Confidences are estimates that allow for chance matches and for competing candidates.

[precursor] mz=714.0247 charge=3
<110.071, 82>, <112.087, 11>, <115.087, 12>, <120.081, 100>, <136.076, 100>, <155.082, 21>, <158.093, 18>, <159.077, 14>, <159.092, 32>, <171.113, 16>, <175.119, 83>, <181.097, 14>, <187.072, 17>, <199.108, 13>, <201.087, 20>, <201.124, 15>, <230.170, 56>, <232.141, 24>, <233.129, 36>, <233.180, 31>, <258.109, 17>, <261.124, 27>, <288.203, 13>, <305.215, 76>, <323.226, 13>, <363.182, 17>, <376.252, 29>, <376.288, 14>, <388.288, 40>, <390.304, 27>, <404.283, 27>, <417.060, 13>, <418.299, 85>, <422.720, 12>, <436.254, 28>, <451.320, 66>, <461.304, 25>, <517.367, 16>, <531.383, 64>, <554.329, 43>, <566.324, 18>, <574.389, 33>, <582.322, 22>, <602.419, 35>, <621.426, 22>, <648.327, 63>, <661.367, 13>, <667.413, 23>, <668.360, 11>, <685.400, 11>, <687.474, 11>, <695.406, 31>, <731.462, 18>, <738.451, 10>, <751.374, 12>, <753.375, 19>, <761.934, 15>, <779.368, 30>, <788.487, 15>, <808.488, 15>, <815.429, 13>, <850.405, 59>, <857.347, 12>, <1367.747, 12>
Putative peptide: (tmtpro)-DNNMAPYYEALCK(tmtpro)
Conf.: 99%
Molecular formula: C82[13C]14H148N18[15N]4O28S2
Explained intensity: 26%
Backbone bonds with an ion: 7 of 12
Source protein: 26S proteasome non-ATPase regulatory subunit 6 (PSMD6, Q15008)
Location: 47-59
Taxon: Homo sapiens
Measured neutral mass: 2139.052 Da
Fragment ions: 451.320 is y(1)+ | 554.329 is y(2)+ | 667.413 is y(3)+ | 738.451 is y(4)+ | 648.327 is b(3)+ | 779.368 is b(4)+ | 850.405 is b(5)+ | 751.374 is a(4)+ | 136.076 is immonium Y | 305.215 is cleaved tag

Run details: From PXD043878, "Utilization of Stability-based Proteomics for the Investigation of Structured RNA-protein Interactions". Organism(s): Homo sapiens. Conditions of this sample: strain: LNCaP; material: nuclear lysate. The protease here was trypsin. Mass spectrometer Orbitrap Exploris 480, fragmentation HCD.